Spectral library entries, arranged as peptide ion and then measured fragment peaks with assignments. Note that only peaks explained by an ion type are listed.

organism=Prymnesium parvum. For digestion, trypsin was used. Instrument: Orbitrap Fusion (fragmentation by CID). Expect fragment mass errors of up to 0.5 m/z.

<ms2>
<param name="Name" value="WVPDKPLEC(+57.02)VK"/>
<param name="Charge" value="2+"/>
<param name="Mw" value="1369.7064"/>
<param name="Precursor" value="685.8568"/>
<peak_mz>258.19 286.17 437.23 534.30 543.29 592.77 676.82 745.45 873.52 1085.62</peak_mz>
<rel_int>134 88 32 33 999 22 57 135 59 472</rel_int>
<assignment>"a2" "b2" "y7(2+)" "y9-H2O(2+)" "y9(2+)" "y10(2+)" "prec-H2O(2+)" "y6" "y7" "y9"</assignment>
</ms2>
Conf.: secure

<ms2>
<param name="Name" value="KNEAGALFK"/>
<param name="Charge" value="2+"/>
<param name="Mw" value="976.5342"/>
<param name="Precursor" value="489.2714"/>
<peak_mz>147.15 294.17 407.28 461.22 480.76 606.44 684.45 735.45 831.49 849.48 850.51</peak_mz>
<rel_int>112 111 91 55 999 101 132 178 146 582 349</rel_int>
<assignment>"y1" "y2" "y3" "y4-NH3" "prec-H2O(2+)" "y6" "b7" "y7" "b8" "y8" "y8 M+1"</assignment>
</ms2>
Conf.: secure